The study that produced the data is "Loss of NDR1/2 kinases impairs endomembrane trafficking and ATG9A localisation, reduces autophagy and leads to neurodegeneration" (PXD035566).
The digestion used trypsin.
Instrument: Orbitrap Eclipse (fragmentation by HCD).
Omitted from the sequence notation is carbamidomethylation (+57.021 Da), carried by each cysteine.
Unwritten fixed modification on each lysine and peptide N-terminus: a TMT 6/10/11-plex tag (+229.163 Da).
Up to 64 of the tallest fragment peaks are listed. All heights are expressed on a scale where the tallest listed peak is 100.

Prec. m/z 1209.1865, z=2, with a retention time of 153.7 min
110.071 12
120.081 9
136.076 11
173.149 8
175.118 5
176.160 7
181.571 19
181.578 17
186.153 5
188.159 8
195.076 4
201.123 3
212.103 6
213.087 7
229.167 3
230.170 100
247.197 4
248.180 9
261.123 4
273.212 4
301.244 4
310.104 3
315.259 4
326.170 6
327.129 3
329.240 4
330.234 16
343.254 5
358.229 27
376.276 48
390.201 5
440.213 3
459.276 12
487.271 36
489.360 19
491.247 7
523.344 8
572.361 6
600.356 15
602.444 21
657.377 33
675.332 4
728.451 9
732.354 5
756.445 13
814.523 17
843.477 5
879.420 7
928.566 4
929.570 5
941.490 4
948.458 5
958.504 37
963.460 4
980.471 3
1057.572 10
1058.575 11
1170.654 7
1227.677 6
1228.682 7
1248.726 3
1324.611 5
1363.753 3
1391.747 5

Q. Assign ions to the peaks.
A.
  136.076 Y immonium
  212.103 internal NP
  213.087 internal PD
  230.170 intact tag
  326.170 internal PDL
  327.129 internal NPD
  330.234 a_1
  358.229 b_1
  376.276 y_1
  440.213 internal NPDL
  459.276 a_2
  487.271 b_2
  489.360 y_2
  572.361 a_3
  600.356 b_3
  602.444 y_3
  657.377 b_4
  728.451 a_5
  756.445 b_5
  814.523 y_5
  843.477 b_6
  928.566 y_6
  929.570 y_6 M+1
  958.504 b_7
  1057.572 b_8
  1058.575 b_8 M+1
  1170.654 b_9
  1227.677 b_10
  1228.682 b_10 M+1

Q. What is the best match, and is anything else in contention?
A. QELGVSDVLGYVNPDLLK
P(correct): 0.99
Alternative assignments: n/a

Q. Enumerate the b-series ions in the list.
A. b1, b2, b3, b4, b5, b6, b7, b8, b9 and b10.

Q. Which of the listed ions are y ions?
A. y1, y2, y3, y5 and y6.

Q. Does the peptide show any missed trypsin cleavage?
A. None.